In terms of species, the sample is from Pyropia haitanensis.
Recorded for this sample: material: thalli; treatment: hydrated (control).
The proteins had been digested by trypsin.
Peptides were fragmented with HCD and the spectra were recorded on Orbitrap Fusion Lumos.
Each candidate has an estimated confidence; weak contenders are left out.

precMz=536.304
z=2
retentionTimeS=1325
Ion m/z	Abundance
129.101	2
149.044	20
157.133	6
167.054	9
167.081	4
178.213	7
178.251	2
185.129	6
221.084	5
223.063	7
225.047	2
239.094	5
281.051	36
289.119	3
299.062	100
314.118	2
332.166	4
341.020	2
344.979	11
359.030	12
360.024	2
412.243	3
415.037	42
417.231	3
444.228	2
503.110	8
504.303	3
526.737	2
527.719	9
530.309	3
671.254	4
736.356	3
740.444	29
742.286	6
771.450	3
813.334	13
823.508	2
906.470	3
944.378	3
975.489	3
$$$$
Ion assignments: 157.133 (a2), 185.129 (b2), 332.166 (b3), 504.303 (prec-CH4SO++), 530.309 (y4), 740.444 (y6)
Call: AIM[+15.9949]PLIQNR
Assignment confidence: high, 90%
Molecular formula: C46H82N14O13S
Calculated monoisotopic mass: 1070.5907 Da
Backbone bonds with an ion: 3 of 8
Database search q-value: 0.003